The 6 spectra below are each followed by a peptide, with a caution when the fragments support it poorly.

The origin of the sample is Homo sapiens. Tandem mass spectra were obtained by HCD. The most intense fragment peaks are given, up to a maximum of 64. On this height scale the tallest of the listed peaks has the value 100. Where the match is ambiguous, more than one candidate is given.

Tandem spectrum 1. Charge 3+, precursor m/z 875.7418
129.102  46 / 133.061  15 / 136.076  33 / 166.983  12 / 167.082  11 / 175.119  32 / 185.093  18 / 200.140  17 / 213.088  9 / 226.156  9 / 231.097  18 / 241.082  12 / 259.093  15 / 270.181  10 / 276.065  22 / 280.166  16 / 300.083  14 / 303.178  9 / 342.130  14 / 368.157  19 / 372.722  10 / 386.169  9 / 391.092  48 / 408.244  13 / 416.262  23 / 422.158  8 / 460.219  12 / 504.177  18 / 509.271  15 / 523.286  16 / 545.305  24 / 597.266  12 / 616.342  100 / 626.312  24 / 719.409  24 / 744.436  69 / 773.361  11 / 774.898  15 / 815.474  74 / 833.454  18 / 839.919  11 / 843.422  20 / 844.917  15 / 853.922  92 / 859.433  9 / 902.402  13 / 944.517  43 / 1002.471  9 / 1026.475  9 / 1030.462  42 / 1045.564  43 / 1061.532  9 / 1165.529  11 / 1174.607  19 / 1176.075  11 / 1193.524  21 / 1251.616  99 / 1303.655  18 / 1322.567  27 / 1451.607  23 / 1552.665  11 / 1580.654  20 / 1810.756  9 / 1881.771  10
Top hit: DC[+57.0215]DLLREQYEEETEAKAELQR (99%)
Fragment matches:
616.342 → y5
815.474 → y7
744.436 → y6
391.092 → b3
944.517 → y8
1045.564 → y9
1030.462 → b8
136.076 → immonium Y
175.119 → y1
1322.567 → b10
545.305 → y4
1451.607 → b11
416.262 → y3
276.065 → b2
1193.524 → b9
1580.654 → b12
1174.607 → y10
504.177 → b4
1303.655 → y11
231.097 → int(ET)
200.140 → int(AK)
523.286 → y9^2
259.093 → int(EE)
408.244 → y7^2
902.402 → b7
241.082 → int(EE-H2O)
597.266 → b9^2
1165.529 → a9
1552.665 → a12
773.361 → b6
372.722 → y6^2
1881.771 → b15
303.178 → y2
213.088 → int(ET-H2O)
1810.756 → b14
1002.471 → a8
1061.532 → y17^2
422.158 → int(YEE)

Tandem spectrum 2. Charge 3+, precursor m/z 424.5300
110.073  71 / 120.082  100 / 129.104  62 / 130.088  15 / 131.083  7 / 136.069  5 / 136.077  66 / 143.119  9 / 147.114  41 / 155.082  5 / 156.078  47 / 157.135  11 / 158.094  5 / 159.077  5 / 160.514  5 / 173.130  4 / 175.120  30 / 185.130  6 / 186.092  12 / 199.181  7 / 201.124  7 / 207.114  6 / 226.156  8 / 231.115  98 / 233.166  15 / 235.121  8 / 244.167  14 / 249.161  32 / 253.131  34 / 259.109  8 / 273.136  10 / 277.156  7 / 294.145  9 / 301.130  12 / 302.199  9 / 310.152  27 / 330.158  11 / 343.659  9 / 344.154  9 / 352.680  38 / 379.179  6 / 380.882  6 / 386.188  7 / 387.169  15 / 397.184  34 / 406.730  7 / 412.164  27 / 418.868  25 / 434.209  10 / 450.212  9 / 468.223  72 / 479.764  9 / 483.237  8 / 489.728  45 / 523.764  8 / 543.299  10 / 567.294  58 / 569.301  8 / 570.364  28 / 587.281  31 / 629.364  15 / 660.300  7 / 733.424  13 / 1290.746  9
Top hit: Q[+0.9840]FQYHVASGPH (80%); alternatively QFQ[+0.9840]YHVASGPH (5%)
The doubt is over which residue is modified.
Fragment matches for the first candidate:
120.082 → immonium F
468.223 → y5
110.073 → immonium H
136.077 → immonium Y
567.294 → y6
156.078 → y1
489.728 → y9-NH3^2
352.680 → y7^2
397.184 → y4
253.131 → y2
310.152 → y3
387.169 → b3-H2O
301.130 → int(YH)
273.136 → int(YH-CO)
434.209 → y8^2
450.212 → y5-H2O
344.154 → b5-H2O^2
259.109 → b2-H2O
235.121 → y2-H2O
131.083 → int(AS-CO)
379.179 → y4-H2O
159.077 → int(AS)
155.082 → int(GP)

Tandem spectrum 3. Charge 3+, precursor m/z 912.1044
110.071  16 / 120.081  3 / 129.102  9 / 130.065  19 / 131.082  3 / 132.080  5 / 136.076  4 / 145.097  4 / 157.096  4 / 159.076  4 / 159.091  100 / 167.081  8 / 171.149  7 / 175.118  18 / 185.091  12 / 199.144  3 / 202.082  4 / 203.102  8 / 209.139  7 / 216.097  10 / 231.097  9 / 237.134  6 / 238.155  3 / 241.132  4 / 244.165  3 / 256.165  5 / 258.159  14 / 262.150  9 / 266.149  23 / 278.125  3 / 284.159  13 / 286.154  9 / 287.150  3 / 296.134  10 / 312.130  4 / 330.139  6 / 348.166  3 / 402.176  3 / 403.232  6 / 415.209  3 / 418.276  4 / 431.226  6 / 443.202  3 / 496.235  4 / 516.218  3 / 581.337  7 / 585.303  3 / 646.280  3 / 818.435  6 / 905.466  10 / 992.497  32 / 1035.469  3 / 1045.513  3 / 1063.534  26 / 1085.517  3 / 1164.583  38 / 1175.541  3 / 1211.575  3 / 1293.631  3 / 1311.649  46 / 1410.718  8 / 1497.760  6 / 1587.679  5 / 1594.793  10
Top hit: [+43.0058]-DFSNSSTKTEPSVFTASSSNSELIR (90%)
Fragment matches:
1311.649 → y12
1164.583 → y11
992.497 → y9
1063.534 → y10
266.149 → int(PSV-H2O)
175.118 → y1
284.159 → int(PSV)
1594.793 → y15
905.466 → y8
1410.718 → y13
818.435 → y7
1497.760 → y14
431.226 → int(PSVF)
120.081 → immonium F
1293.631 → y12-H2O

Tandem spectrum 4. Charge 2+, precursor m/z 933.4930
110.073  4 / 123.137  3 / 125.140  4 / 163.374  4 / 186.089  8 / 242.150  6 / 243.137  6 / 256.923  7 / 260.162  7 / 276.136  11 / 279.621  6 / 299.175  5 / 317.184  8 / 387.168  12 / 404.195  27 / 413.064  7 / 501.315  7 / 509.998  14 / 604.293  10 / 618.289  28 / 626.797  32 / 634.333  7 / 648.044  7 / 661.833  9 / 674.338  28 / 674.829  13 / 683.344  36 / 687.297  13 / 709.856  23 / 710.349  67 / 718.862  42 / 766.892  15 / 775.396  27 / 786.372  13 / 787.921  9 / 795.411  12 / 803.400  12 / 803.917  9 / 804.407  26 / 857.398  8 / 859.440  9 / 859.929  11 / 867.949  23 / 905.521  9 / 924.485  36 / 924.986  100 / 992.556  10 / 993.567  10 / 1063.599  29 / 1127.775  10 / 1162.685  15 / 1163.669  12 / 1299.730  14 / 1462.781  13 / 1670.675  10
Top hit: QFQYHVASGPHLALGQL (99%)
Fragment matches:
924.986 → p-NH3^2
710.349 → b13-NH3^2
718.862 → b13^2
924.485 → p-H2O^2
683.344 → b12^2
626.797 → b11^2
1063.599 → y11
618.289 → b11-NH3^2
674.338 → b12-H2O^2
404.195 → b3
775.396 → b14^2
709.856 → b13-H2O^2
867.949 → b16^2
766.892 → b14-NH3^2
1162.685 → y12
1299.730 → y13
674.829 → b12-NH3^2
786.372 → b6-NH3
1462.781 → y14
687.297 → b5-NH3
803.400 → b6
795.411 → b15-NH3^2
387.168 → b3-NH3
276.136 → b2
993.567 → y10+i
992.556 → y10
859.440 → b16-NH3^2
905.521 → y9
803.917 → b15^2
186.089 → int(GQ)
857.398 → b7-NH3
317.184 → y3
501.315 → y5
260.162 → y2
242.150 → y2-H2O
243.137 → y2-NH3
299.175 → y3-H2O
110.073 → immonium H

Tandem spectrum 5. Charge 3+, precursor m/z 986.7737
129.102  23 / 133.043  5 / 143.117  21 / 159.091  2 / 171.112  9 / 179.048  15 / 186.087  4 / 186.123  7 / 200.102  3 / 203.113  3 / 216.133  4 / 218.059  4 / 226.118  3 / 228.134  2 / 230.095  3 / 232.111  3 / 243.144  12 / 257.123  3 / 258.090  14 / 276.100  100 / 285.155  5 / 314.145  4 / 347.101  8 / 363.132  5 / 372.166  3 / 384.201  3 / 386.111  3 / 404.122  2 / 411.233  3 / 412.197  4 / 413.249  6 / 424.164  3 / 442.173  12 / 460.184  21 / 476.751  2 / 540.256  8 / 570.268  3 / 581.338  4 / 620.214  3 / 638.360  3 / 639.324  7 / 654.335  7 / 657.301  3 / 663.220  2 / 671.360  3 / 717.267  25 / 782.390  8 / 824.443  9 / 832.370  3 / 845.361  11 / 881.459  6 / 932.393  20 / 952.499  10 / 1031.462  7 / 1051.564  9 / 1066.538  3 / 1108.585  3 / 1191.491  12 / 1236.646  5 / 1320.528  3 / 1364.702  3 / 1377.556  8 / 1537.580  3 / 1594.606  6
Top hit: AVGGKPAGWQVGGAQGC[+57.0215]GEC[+57.0215]VSKPC[+57.0215]PSPC[+57.0215] (99%)
Fragment matches:
276.100 → y2
717.267 → y6
460.184 → y4
143.117 → a2
932.393 → y8
179.048 → y1
258.090 → y2-H2O
442.173 → y4-H2O
243.144 → int(GGK)
1191.491 → y10
845.361 → y7
952.499 → b10
1051.564 → b11
171.112 → b2
824.443 → b9
540.256 → int(PAGWQ)
347.101 → int(C[+57.0215]GE)
1377.556 → y12
1031.462 → y9
186.123 → int(GK)
639.324 → int(PAGWQV)
1594.606 → y14
413.249 → b5
133.043 → immonium C(cam)
1236.646 → b14
363.132 → y3
285.155 → b4
412.197 → int(PAGW)
186.087 → int(QG)
216.133 → int(SK)
581.338 → b7
218.059 → int(GC[+57.0215])
314.145 → int(GGAQ)
620.214 → y5
1364.702 → b15
1537.580 → y13
372.166 → int(GWQ)
638.360 → b8
257.123 → int(GAQ)
200.102 → int(AQ)
1320.528 → y11
1108.585 → b12
226.118 → int(PAG)
228.134 → b3
404.122 → int(GC[+57.0215]GE)
476.751 → b10^2
159.091 → immonium W

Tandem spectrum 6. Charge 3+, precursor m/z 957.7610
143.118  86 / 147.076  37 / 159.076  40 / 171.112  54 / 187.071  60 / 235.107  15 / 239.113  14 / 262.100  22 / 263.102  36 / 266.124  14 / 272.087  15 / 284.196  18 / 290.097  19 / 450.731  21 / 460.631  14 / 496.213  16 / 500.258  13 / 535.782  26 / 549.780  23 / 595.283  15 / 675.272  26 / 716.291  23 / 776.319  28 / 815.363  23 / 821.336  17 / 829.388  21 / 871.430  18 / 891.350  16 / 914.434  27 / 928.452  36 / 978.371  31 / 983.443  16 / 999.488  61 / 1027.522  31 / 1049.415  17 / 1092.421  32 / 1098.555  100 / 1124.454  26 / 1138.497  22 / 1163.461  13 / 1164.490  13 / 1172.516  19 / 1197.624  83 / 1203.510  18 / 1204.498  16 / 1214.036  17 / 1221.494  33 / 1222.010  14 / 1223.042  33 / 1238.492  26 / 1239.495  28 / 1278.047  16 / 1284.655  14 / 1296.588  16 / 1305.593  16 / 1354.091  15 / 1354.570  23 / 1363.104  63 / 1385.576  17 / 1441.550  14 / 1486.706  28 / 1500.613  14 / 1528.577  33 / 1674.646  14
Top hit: GILGYTEHQVVSSDFNSDTHSSTFDAG (99%)
Fragment matches:
1098.555 → b10
143.118 → a2
1197.624 → b11
1363.104 → b25^2
999.488 → b9
187.071 → int(DA)
171.112 → b2
159.076 → int(DA-CO)
147.076 → y2
263.102 → int(DF)
1223.042 → b23-H2O^2
1239.495 → y12+i
1486.706 → b14
1238.492 → y12
1124.454 → y11
549.780 → b10^2
262.100 → y3
290.097 → int(SSD)
1172.516 → b22-H2O^2
284.196 → b3
871.430 → b8
821.336 → y8
1305.593 → b24^2
496.213 → int(TEHQ)
1296.588 → b24-H2O^2
272.087 → int(SSD-H2O)
235.107 → int(DF-CO)
1354.091 → b25-H2O^2
1674.646 → y16
266.124 → int(HQ)
239.113 → int(TH)
1284.655 → b12